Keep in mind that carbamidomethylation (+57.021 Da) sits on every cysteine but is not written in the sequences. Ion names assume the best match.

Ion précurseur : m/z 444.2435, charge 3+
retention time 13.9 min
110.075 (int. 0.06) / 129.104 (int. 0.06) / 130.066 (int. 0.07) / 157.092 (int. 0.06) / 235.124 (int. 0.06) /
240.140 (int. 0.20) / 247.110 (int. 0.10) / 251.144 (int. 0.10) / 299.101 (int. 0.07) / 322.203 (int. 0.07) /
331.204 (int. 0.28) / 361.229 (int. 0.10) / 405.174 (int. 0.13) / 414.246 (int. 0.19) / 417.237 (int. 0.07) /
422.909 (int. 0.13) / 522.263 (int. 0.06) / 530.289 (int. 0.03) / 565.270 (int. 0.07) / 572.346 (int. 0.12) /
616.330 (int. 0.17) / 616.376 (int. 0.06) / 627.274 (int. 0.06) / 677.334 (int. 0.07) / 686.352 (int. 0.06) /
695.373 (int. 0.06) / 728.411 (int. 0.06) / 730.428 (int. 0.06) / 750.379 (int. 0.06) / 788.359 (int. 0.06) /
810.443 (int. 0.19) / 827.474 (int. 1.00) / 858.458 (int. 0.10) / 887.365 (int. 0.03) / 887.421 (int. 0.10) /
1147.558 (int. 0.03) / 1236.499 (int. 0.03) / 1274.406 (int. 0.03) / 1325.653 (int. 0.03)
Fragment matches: 331.20 is y3+ | 572.35 is y5+ | 322.20 is y6++ | 730.43 is y7+ | 827.47 is y8+ | 414.25 is y8++ | 616.33 is y11++ | 247.11 is b2+ | 887.42 is b8+ | 810.44 is y8-NH3+ | 695.37 is b7-CH4SO+ | 422.91 is precursor-CH4SO+++
Sequence: VM(ox)EKPSAQLVGR [confident]
Modifications: oxidation on M2 | Formula: C56H99N17O18S | Explained intensity: 57% | Observed mass: 1329.709 Da | Order not shown by the fragments: E3-K4, V10-R12

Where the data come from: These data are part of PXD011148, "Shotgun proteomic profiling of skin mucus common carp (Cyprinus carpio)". organism=Cyprinus carpio. Experimental condition: material: skin mucus; treatment: Ichthyophthirius multifiliis exposure by cohabitation; time: 9 days post-exposure; group: exposed 9 days. Digestion of the proteins employed trypsin. Measurements were performed with TripleTOF 5600 as the instrument.